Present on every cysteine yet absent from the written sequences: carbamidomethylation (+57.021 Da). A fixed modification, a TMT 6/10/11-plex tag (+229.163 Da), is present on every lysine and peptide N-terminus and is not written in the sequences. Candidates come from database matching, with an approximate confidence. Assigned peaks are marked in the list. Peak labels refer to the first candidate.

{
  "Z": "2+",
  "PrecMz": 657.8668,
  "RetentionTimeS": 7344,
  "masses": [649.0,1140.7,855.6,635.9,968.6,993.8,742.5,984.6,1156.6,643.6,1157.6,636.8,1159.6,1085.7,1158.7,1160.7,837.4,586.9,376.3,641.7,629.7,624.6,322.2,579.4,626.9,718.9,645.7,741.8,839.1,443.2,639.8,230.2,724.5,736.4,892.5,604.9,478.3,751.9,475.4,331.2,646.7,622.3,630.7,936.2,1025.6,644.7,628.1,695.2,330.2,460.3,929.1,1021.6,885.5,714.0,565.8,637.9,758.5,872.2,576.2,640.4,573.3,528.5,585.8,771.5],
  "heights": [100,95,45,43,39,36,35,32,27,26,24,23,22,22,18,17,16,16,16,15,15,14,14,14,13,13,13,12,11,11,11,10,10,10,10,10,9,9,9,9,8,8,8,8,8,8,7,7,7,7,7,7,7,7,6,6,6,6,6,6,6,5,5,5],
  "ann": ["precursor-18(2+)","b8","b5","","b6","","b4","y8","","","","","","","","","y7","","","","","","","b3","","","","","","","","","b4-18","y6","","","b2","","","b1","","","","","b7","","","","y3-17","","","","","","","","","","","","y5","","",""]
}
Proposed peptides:
1. TFTYLLGDR [secure]
PTMs: only the fixed ones; Calculated mass: 1313.7182 Da; Share of listed intensity explained: 41%; Bond coverage: 8 of 8; Protein match: Persulfide dioxygenase ETHE1, mitochondrial (ETHE1, O95571); Peptide ends: one end was not made by the enzyme

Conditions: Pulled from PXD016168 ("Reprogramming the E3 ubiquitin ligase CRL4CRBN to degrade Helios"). Taxon: Homo sapiens. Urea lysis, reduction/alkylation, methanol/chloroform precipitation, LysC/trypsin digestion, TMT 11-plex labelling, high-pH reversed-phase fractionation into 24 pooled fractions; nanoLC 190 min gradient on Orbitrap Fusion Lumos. Sample conditions: run type: fraction series; strain: Jurkat; material: cells; health: T-cell acute lymphoblastic leukemia cell line; time: 4 hours; tmt channels: vehicle (DMSO) x3, ALV1 1 µM, ALV2 1 µM; fraction: 10. Protein cleavage by trypsin. Precursors were fragmented using CID; instrument: Orbitrap Fusion Lumos. MS2 resolution: low (0.5 m/z tolerance).